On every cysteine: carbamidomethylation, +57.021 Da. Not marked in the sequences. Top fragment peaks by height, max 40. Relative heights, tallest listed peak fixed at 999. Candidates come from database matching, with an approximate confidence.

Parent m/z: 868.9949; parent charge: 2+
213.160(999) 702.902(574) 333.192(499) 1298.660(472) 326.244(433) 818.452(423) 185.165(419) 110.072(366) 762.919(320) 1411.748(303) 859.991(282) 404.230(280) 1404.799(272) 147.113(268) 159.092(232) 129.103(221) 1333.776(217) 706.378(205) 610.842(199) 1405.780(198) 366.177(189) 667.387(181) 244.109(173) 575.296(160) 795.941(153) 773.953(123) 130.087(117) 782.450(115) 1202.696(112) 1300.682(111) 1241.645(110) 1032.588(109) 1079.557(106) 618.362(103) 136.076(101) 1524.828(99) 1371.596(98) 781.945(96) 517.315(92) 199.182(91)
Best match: VLIIGSGGREHTLAWK (99%)
Elemental formula: C79H129N23O21; Error: +1.1 ppm; Species: Homo sapiens; Neutral mass: 1735.975 Da; Order taken from the database: V1-L2, S6-H11
Matched peaks: y1 = 147.113, y2 = 333.192, y3 = 404.230, y4 = 517.315, y5 = 618.362, y11 = 1241.645, y12 = 1298.660, y13 = 1411.748, y13^2 = 706.378, y14 = 1524.828, y14^2 = 762.919, b2 = 213.160, b3 = 326.244, b12^2 = 610.842, b13^2 = 667.387, b14 = 1404.799, b14^2 = 702.902, b15^2 = 795.941, y1-H2O = 129.103, y1-NH3 = 130.087, a2 = 185.165, precursor-H2O^2 = 859.991, immonium H = 110.072, immonium W = 159.092

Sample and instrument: Sample organism: Homo sapiens. Fragmentation | HCD.